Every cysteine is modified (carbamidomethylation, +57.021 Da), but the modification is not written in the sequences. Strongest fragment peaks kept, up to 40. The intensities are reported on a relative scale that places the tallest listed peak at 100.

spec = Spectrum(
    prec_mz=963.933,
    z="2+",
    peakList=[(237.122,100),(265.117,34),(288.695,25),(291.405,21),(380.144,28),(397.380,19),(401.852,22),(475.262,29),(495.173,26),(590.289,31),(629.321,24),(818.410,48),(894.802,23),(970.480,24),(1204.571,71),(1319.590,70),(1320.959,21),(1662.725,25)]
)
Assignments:
475.262 y(4)
590.289 y(5) +D
818.410 y(7) +LD
1204.571 y(11)
1319.590 y(12) +D
1662.725 y(15) +DDL
265.117 b(2) +TY
380.144 b(3) +D
495.173 b(4) +D
237.122 a(2)
Peptide call: TYDDLDGSEILDDQTAR
Certainty: confident, 99%
Modifications: none | Calculated monoisotopic mass: 1925.8490 Da | Matched intensity: 72% | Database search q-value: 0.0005 | From protein: DNA-directed RNA polymerase subunit beta' (rpoC2, B1XHW1) | Measured neutral mass: 1925.851 Da

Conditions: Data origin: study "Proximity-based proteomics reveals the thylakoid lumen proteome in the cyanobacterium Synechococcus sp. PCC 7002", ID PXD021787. Organisms in this study: Synechococcus sp. and Picosynechococcus sp. PCC 7002. Cleaved with trypsin. The mass spectrometer was Q Exactive HF-X. Fragment m/z values are singly charged equivalents where a charge could be assigned, and as recorded otherwise.